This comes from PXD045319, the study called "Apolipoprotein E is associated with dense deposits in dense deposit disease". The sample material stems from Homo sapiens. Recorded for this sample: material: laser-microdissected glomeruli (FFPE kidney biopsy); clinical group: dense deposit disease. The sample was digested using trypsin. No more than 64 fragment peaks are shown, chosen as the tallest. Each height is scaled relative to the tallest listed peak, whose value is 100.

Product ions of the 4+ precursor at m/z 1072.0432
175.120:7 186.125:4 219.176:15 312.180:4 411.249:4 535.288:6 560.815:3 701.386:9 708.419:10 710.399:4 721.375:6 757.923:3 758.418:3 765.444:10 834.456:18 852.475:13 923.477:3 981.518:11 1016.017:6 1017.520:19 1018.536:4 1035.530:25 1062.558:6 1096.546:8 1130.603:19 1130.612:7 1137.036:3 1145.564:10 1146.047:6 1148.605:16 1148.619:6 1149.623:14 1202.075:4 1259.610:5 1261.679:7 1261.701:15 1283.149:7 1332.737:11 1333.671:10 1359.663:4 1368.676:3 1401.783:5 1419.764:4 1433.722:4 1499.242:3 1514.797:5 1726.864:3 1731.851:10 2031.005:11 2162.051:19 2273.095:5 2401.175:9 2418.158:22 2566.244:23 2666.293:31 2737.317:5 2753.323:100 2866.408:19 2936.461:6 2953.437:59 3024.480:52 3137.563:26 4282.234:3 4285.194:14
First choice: [Carbamidomethyl]-KYSVWIGGSILASLSTFQQMWISKQEYDESGPSIVHR - fair; else K[Carbamidomethyl]YSVWIGGSILASLSTFQQMWISKQEYDESGPSIVHR - speculative
Peak annotations (first sequence):
175.120 7 y(1)
186.125 4 b(1)
219.176 15 ?
312.180 4 y(2)
411.249 4 y(3)
535.288 6 b(4)
560.815 3 ?
701.386 9 b(13)-H2O++
708.419 10 y(6)
710.399 4 ?
721.375 6 b(5)
757.923 3 b(14)-H2O++
758.418 3 b(14)-NH3++
765.444 10 y(7)
834.456 18 b(6)
852.475 13 y(8)
923.477 3 ?
981.518 11 y(9)
1016.017 6 y(17)++
1017.520 19 b(9)-H2O
1018.536 4 ?
1035.530 25 b(9)
1062.558 6 b(19)++
1096.546 8 y(10)
1130.603 19 b(10)-H2O
1130.612 7 ?
1137.036 3 y(19)-NH3++
1145.564 10 y(19)++
1146.047 6 ?
1148.605 16 b(10)
1148.619 6 ?
1149.623 14 ?
1202.075 4 ?
1259.610 5 y(11)
1261.679 7 ?
1261.701 15 b(11)
1283.149 7 ?
1332.737 11 b(12)
1333.671 10 ?
1359.663 4 ?
1368.676 3 ?
1401.783 5 ?
1419.764 4 b(13)
1433.722 4 ?
1499.242 3 ?
1514.797 5 ?
1726.864 3 ?
1731.851 10 y(15)
2031.005 11 y(17)
2162.051 19 y(18)
2273.095 5 y(19)-NH3
2401.175 9 ?
2418.158 22 y(20)
2566.244 23 ?
2666.293 31 y(22)
2737.317 5 ?
2753.323 100 y(23)
2866.408 19 y(24)
2936.461 6 ?
2953.437 59 y(25)
3024.480 52 y(26)
3137.563 26 y(27)
4282.234 3 ?
4285.194 14 precursor